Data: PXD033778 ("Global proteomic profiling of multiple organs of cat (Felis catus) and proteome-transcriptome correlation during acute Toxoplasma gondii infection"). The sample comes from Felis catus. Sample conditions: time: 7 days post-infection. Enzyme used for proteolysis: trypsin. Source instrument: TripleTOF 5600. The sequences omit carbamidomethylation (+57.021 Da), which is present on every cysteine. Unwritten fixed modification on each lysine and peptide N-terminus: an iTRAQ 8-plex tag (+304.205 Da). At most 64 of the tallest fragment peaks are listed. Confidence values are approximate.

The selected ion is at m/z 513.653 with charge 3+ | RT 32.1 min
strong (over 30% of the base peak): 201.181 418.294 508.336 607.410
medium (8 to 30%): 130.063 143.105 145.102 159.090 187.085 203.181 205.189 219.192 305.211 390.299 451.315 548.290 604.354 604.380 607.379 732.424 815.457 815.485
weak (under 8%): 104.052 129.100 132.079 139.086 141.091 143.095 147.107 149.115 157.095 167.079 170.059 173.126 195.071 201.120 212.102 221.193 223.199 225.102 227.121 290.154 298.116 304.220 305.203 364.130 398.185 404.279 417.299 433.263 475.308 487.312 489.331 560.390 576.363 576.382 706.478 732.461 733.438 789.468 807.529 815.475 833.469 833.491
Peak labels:
- imm(W), 159.09
- cleaved tag, 305.21
- a1, 390.30
- b1, 418.29
- y1, 451.32
- y2, 508.34
- a2, 576.38
- b2, 604.38
- y3, 607.41
- y4, 706.48
- b3, 732.42
- y5, 807.53
- b4-H2O, 815.48
- b4, 833.49
Match: LWQTVVGK
Assignment confidence: 99%
Modifications: only the fixed ones | Molecular formula: C58[13C]14H119N17[15N]2O17 | Theoretical neutral mass: 1537.9442 Da | Bond coverage: 7 of 7 | Source protein: Serine-threonine kinase receptor-associated protein (STRAP, A0ABI7Z2K7) | Residues: 291-298 | Organism: Felis catus